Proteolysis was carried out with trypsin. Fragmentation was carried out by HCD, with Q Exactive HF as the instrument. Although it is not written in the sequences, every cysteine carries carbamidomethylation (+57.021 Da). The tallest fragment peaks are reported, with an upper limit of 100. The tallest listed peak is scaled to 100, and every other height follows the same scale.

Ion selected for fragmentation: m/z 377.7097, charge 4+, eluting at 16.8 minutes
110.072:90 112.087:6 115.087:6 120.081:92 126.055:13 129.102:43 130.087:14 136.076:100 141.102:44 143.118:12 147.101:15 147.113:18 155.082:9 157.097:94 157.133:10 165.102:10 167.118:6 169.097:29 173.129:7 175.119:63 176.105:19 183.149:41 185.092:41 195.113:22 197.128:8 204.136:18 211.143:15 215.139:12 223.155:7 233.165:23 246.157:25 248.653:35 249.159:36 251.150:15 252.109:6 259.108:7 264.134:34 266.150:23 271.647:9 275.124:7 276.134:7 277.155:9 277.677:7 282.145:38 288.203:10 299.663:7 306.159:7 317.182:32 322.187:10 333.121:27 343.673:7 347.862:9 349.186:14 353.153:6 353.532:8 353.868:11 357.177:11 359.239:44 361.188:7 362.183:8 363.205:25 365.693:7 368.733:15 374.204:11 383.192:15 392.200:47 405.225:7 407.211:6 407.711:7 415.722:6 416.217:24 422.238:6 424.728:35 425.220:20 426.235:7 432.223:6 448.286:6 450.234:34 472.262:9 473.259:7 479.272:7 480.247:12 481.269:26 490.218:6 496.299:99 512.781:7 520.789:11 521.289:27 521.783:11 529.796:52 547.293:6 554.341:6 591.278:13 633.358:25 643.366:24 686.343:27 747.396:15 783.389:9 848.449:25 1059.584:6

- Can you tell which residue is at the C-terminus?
  R, arginine.

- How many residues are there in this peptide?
  14 residues.

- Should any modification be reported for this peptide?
  None to report.

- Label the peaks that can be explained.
  110.07 = immonium H; 112.09 = immonium R-NH3; 141.10 = internal-PA-CO; 157.10 = a2; 167.12 = internal-PP-CO; 169.10 = internal-PA; 175.12 = y1; 183.15 = internal-PL-CO; 185.09 = b2; 195.11 = internal-PP; 197.13 = internal-LT-H2O; 211.14 = internal-PL; 215.14 = internal-LT; 223.16 = internal-HL-CO; 246.16 = y2; 248.65 = y4^2; 251.15 = internal-HL; 252.11 = internal-NH; 264.13 = b3-H2O; 266.15 = internal-PPA; 275.12 = internal-HH; 282.15 = b3; 317.18 = y5^2; 322.19 = internal-HLA; 353.53 = y9^3; 359.24 = y3; 361.19 = b4-H2O; 363.21 = internal-PPPA; 365.69 = y6-NH3^2; 374.20 = y6^2; 415.72 = y7-H2O^2; 416.22 = y7-NH3^2; 422.24 = a5; 424.73 = y7^2; 426.24 = internal-PLTN; 432.22 = b5-H2O; 450.23 = b5; 472.26 = y8-H2O^2; 479.27 = y4-NH3; 481.27 = y8^2; 490.22 = internal-TNHH; 496.30 = y4; 520.79 = y9-H2O^2; 529.80 = y9^2; 633.36 = y5; 747.40 = y6; 848.45 = y7

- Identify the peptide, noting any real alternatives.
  {"SPPPAPLTNHHLAR": "99%"}

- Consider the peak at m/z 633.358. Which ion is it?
  mz=633.358; ion=y5; description=the last 5 residues (HHLAR), charge 1+

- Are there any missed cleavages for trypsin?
  There are none.

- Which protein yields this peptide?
  Uncharacterized protein (CHLRE_17g740261v5, A0A2K3CRP4), residues 52 to 65.